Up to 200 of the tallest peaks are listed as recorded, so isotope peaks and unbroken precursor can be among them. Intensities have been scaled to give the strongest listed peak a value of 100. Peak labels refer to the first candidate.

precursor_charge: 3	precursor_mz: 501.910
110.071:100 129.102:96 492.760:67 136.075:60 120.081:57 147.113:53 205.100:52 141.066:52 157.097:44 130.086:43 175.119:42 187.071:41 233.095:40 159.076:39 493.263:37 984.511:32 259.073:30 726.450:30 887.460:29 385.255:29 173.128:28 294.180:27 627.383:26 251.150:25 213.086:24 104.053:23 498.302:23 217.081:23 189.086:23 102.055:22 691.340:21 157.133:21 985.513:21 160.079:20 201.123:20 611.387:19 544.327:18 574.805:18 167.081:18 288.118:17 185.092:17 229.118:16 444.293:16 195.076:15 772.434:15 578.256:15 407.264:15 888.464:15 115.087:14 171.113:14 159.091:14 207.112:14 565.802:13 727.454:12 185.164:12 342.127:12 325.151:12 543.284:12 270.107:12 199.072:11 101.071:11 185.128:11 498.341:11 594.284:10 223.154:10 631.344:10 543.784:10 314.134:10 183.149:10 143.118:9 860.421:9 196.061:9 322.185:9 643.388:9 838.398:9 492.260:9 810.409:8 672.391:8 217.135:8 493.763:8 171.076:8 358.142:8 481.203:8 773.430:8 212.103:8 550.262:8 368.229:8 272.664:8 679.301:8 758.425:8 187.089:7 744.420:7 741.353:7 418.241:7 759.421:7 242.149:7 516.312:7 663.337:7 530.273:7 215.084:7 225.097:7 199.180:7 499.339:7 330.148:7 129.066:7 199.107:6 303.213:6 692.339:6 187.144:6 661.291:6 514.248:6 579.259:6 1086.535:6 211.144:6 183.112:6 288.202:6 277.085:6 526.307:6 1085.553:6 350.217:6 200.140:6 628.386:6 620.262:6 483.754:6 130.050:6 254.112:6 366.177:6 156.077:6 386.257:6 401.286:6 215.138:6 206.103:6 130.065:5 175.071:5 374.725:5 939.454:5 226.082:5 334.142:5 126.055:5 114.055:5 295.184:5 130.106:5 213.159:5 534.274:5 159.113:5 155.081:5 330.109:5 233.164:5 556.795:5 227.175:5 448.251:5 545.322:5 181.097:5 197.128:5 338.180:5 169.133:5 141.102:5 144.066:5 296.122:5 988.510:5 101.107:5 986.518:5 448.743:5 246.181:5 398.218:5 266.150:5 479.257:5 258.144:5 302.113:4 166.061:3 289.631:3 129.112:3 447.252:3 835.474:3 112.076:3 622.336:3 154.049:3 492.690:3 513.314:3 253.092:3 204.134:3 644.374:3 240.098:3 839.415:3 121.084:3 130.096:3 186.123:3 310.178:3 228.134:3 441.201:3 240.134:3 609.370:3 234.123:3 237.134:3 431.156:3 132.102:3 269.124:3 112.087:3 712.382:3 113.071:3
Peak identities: y1 +K 147.113, y2 +F 294.180, y3 +L 407.264, y3²⁺ 204.134, y4 +H 544.327, y4²⁺ 272.664, y5 +V 643.388, y6 +E 772.434, y7 +D 887.460, y8 +P 984.511, y8²⁺ 492.760, y9 +T 1085.553, y9²⁺ 543.284, b2 +AD 187.071, b3 +T 288.118, b12²⁺ 679.301, y1-H2O 129.102, y1-NH3 130.086, y8-H2O²⁺ 483.754, y9-H2O²⁺ 534.274, b3-H2O 270.107, a2 159.076, int. TPD-H2O 296.122, int. TPD 314.134, int. MTP 330.148, int. TMT 334.142, int. PDE 342.127, int. VHL 350.217, int. EVH 366.177, int. HLF 398.218, int. EVHL 479.257, int. DEVH 481.203, int. PDEVH 578.256, int. PDEVHL 691.340, imm. K 101.107, imm. E 102.055, imm. M 104.053, imm. H 110.071, imm. F 120.081, imm. F 13C 121.084, y2 13C 295.184, y8²⁺ 13C 493.263, y8²⁺ 13C2 493.763, y9²⁺ 13C 543.784, int. PDEVH 13C 579.259, int. PDEVHL 13C 692.339, y7 13C 888.464, y8 13C 985.513, y8 13C2 986.518
Call: ADTMTPDEVHLFK
How sure: almost certain
PTMs: none
Chemical formula: C66H102N16O22S
Calculated mass: 1502.7075 Da
Explained intensity: 40%
Backbone bonds with an ion: 11 of 12
From protein: Protein peanut (pnut, P40797)

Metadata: The specimen is from Drosophila melanogaster. The proteins had been digested by trypsin. Acquisition: HCD on Q Exactive.